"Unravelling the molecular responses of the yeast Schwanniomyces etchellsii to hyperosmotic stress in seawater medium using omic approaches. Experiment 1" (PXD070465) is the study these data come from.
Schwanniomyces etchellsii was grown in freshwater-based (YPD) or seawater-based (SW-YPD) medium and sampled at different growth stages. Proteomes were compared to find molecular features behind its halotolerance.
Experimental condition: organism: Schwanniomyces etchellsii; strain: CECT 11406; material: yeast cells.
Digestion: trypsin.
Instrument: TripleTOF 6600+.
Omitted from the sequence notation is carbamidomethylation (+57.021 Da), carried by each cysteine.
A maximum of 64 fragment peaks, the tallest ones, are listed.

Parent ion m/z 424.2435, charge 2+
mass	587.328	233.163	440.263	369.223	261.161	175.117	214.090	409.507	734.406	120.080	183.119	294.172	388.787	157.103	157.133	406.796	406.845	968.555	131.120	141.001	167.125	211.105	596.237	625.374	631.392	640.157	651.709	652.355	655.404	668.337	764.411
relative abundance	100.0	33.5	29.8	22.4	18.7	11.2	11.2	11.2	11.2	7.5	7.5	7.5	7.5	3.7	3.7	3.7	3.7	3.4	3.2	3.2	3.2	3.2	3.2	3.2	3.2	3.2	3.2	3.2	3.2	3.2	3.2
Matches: {"LFFAPPR": "98%"}
Monoisotopic mass: 846.4752 Da | Precursor error: -3.3 ppm | Intensity explained: 71% | Bonds covered: 5 of 6 | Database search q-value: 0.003 | Order not shown by the fragments: none
Annotated peaks: imm F = 120.080, y(1) = 175.117, a(2) = 233.163, b(2) = 261.161, y(5)^2+ = 294.172, y(3) = 369.223, y(4) = 440.263, y(5) = 587.328, y(6) = 734.406